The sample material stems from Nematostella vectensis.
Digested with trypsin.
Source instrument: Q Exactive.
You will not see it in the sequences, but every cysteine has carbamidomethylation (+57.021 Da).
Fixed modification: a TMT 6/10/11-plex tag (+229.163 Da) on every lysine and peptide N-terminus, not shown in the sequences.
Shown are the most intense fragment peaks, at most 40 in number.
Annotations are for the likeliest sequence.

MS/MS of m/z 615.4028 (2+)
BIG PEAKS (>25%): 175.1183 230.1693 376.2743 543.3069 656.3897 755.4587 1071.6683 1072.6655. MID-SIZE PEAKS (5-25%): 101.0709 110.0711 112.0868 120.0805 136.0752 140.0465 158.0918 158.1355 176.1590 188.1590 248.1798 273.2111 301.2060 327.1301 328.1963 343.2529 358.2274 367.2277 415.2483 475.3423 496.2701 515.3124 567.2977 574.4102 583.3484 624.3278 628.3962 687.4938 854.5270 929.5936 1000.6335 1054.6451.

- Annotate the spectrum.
  376.2743: y(1)
475.3423: y(2)
574.4102: y(3)
687.4938: y(4)
929.5936: y(7)
301.2060: b(1)
358.2274: b(2)
415.2483: b(3)
543.3069: b(4)
656.3897: b(5)
755.4587: b(6)
854.5270: b(7)
273.2111: a(1)
515.3124: a(4)
628.3962: a(5)
101.0709: immonium Q
230.1693: cleaved tag

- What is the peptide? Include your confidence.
  AGGQIVVK [high, 99%]

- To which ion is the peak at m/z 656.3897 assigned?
  m/z 656.3897 is due to b(5), that is, the first 5 residues (AGGQI), charge 1+.

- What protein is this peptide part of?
  Kinesin-like protein (NEMVEDRAFT_v1g227907, A7RG40), residues 29 to 36.